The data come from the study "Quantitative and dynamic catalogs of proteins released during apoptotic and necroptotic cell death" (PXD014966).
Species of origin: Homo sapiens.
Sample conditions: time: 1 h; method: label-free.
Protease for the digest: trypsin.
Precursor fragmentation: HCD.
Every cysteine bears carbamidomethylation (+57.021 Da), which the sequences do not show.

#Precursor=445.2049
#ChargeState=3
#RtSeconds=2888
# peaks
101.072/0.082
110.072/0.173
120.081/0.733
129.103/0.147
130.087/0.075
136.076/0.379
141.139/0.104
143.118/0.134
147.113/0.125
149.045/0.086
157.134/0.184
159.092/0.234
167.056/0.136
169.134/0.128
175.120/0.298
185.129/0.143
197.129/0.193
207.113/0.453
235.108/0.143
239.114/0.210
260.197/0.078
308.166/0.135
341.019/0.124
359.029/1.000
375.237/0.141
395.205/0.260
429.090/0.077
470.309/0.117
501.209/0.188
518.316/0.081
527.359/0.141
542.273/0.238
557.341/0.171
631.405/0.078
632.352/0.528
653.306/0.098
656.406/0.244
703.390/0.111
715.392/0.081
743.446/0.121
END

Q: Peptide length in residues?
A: 10 residues long.

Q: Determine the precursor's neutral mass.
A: Take the m/z, subtract 1.00728, multiply what remains by 3, and you get 1332.593 Da.

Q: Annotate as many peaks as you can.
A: y1 +R = 175.120; y3 +GY = 395.205; y4 +F = 542.273; b2 +TH = 239.114; b4 +FD = 501.209; y5-NH3 = 653.306; imm(Q) = 101.072; imm(H) = 110.072; imm(F) = 120.081; imm(Y) = 136.076

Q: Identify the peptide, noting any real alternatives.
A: THFDYQFGYR (confidence 0.99)

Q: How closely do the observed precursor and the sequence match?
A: A theoretical m/z of 445.2035 puts the error at +3.1 ppm.

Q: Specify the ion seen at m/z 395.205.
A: The ion observed at m/z 395.205 is y3. It represents the last 3 residues (GYR), charge 1+.

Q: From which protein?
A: La-related protein 1 (LARP1, Q6PKG0), residues 357 to 366.

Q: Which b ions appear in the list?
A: b2 and b4.